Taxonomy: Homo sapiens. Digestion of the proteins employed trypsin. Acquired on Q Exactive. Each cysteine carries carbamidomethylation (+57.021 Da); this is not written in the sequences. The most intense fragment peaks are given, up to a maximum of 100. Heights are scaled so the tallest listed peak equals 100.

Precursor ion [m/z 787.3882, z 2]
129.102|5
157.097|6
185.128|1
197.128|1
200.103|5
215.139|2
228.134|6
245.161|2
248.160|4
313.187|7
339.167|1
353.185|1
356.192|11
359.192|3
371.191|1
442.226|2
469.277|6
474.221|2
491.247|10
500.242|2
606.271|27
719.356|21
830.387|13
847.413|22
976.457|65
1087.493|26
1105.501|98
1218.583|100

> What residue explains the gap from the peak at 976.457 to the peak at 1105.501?
The difference is 129.044, which corresponds to glutamate (E), residue mass 129.043.

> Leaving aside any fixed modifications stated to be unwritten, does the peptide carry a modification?
Yes, this peptide has carbamylation on the N-terminus.

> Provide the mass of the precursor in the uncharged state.
Computed: 1572.762 Da. Method: (m/z − 1.00728) × 2.

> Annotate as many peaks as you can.
248.160 [y2] | 491.247 [y4] | 606.271 [y5] | 719.356 [y6] | 847.413 [y7] | 976.457 [y8] | 1105.501 [y9] | 1218.583 [y10] | 157.097 [b1] | 228.134 [b2] | 356.192 [b3] | 469.277 [b4] | 359.192 [y3-H2O] | 474.221 [y4-NH3] | 830.387 [y7-NH3] | 1087.493 [y9-H2O] | 339.167 [b3-NH3] | 129.102 [a1] | 200.103 [internal AQ] | 313.187 [internal AQL] | 371.191 [internal QLE] | 442.226 [internal AQLE]

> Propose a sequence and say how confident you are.
(carb)-IAQLEEQLDNETK 85%

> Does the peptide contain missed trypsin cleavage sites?
Missed cleavages: none.

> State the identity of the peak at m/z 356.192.
The peak at m/z 356.192 belongs to b3, i.e. the first 3 residues (IAQ), charge 1+.

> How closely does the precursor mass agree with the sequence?
The calculated m/z is 787.3888, so the error is -0.8 ppm.